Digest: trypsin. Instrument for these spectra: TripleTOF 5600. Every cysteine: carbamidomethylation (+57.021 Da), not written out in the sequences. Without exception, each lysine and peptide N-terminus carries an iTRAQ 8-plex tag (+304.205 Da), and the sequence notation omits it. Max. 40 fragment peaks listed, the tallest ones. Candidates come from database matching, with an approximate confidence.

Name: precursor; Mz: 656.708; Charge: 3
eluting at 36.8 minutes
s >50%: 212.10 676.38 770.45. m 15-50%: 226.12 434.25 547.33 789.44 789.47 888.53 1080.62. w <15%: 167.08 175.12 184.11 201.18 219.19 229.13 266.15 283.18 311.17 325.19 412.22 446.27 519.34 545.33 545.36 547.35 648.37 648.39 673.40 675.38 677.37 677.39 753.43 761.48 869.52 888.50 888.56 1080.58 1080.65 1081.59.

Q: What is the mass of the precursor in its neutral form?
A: 1967.102 Da; that is (m/z − 1.00728) times 3.

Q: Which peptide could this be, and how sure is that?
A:
1) ELELVPNVPQVSLAR [0.99]

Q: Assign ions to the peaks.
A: y1 = 175.12 | y4 = 446.27 | y5 = 545.33 | y6 = 673.40 | y7 = 770.45 | y8 = 869.52 | y10 = 1080.62 | b1 = 434.25 | b2 = 547.33 | b3 = 676.38 | b4 = 789.47 | b5 = 888.53 | y2-17 = 229.13 | y7-17 = 753.43 | a2 = 519.34 | a3 = 648.39 | internal-PN-28 = 184.11 | internal-PN = 212.10 | internal-PQ = 226.12 | internal-VPN = 311.17 | internal-VPQ = 325.19 | internal-PQVS = 412.22

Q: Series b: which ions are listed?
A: b1, b2, b3, b4 and b5.

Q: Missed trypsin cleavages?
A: None present.

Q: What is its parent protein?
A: Ferritin (Ahy_B07g088053, A0A444YDN1), residues 75 to 89.

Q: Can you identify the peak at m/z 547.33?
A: m/z 547.33 is identified as b2, representing the first 2 residues (EL), charge 1+.